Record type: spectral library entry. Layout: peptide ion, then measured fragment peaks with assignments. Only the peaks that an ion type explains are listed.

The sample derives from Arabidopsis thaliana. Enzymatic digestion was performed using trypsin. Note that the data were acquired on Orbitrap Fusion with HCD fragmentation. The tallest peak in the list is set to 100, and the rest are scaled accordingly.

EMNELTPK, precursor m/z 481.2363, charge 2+
244.165 100 y2,
86.096 43 Imm-L/I,
345.214 35 y3,
701.382 31 y6,
147.113 28 y1,
233.095 25 a2,
357.123 23 b3-18,
87.055 16 Imm-N,
129.102 16 y1-18,
226.155 16 y2-18,
587.340 14 y5,
84.044 12 Imm-E-18,
84.081 12 Imm-K-17,
486.165 12 b4-18,
102.055 11 a1,
458.298 11 y4,
130.086 11 y1-17,
243.080 11 b2-18,
440.288 10 y4-18,
357.178 10 NEL internal,
104.053 9 Imm-M,
569.328 8 y5-18,
458.227 7 NELT internal,
684.356 6 y6-17,
683.374 6 y6-18
Probability: 0.99

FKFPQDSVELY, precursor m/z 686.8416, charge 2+
182.081 100 y1,
1078.523 72 b9,
136.075 56 Imm-Y,
295.166 50 y2,
656.295 44 PQDSVE internal,
341.146 38 PQD internal,
276.171 37 b2,
423.240 31 b3,
120.080 30 Imm-F,
949.483 27 b8,
931.461 21 b8-18,
215.139 20 EL-28 internal,
226.119 17 PQ internal,
1060.509 16 b9-18,
1191.605 16 b10,
488.215 15 FPQD internal,
527.247 15 PQDSV internal,
850.411 14 b7,
102.055 12 Imm-E,
243.134 11 EL internal,
428.180 11 PQDS internal,
431.177 11 DSVE internal,
950.454 9 y8,
832.405 9 b7-18,
229.119 9 VE internal,
763.381 8 b6,
648.345 8 b5,
373.188 7 b6-18^2+,
1097.526 7 y9,
201.123 7 VE-28 internal,
187.107 6 SV internal,
1061.497 6 b9-17,
1173.595 6 b10-18,
425.708 6 b7^2+,
1163.613 6 a10,
405.227 6 b3-18,
225.123 5 EL-18 internal
Probability: 0.99

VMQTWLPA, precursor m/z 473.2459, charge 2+
187.108 100 y2,
288.134 11 TW internal,
86.096 10 Imm-L/I,
203.121 8 a2,
212.103 7 QT-18 internal,
401.219 6 TWL internal,
159.092 6 Imm-W,
260.106 5 MQ internal,
361.155 5 MQT internal,
230.114 5 QT internal,
359.175 4 b3,
416.193 4 QTW internal,
442.212 4 b4-18,
343.144 4 MQT-18 internal,
398.183 4 QTW-18 internal,
101.071 3 Imm-Q,
260.139 3 TW-28 internal,
628.296 3 b5-18,
460.223 2 b4,
300.169 2 WL internal,
104.052 2 Imm-M,
84.044 2 Imm-Q-17,
741.376 2 b6-18,
618.309 2 a5,
270.122 1 TW-18 internal,
646.309 1 b5,
300.197 1 y3
Probability: 0.90

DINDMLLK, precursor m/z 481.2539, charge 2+
201.123 100 a2,
733.394 35 y6,
361.118 23 NDM internal,
86.096 21 Imm-L/I,
474.201 11 INDM internal,
260.197 9 y2,
619.347 7 y5,
147.112 7 y1,
104.053 7 Imm-M,
229.118 6 b2,
88.039 6 a1,
504.322 6 y4,
373.281 5 y3,
230.077 5 ND internal,
129.102 5 y1-18,
84.080 4 Imm-K-17,
716.363 4 y6-17,
130.086 4 y1-17,
360.159 3 DML internal,
247.075 2 DM internal,
242.186 2 y2-18
Probability: 0.99